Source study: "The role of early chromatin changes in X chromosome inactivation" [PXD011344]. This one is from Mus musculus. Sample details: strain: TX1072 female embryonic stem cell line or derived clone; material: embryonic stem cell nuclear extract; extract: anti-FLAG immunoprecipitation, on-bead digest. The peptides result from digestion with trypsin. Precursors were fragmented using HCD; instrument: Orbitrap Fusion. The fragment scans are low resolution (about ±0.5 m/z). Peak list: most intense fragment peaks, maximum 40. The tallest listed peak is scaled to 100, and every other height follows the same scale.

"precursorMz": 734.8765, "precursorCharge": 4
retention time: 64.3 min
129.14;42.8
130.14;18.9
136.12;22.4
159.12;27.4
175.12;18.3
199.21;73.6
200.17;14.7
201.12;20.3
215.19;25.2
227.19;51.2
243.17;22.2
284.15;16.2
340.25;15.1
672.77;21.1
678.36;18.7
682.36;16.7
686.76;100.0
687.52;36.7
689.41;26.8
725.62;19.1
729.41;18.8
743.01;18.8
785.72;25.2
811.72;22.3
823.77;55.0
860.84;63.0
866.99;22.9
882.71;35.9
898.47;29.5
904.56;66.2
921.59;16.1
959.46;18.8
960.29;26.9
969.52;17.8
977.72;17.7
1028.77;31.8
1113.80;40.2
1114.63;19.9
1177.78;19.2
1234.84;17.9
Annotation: 129.14 [y1-H2O], 136.12 [immonium Y], 199.21 [a2], 227.19 [b2], 340.25 [b3], 743.01 [y20+++ or y13-H2O++], 785.72 [y22+++], 811.72 [y7], 823.77 [y23+++], 882.71 [y8], 904.56 [y25+++], 969.52 [y9], 977.72 [b10-H2O], 1028.77 [y18++], 1113.80 [y20++], 1177.78 [y22++], 1234.84 [y23++]
Ranking:
* LLLENGAGINTHSNEFKESALTLACYK: good
Modified residues: none
Elemental formula: C129H206N34O42S
Calculated mass: 2935.4750 Da
Precursor error: +0.7 ppm
Share of listed intensity explained: 48%
Bonds covered: 9 of 26
Protein's organism: Mus musculus
Residues whose order the peaks leave open: G6-A7, G8-I9, N10-E18, L21-K27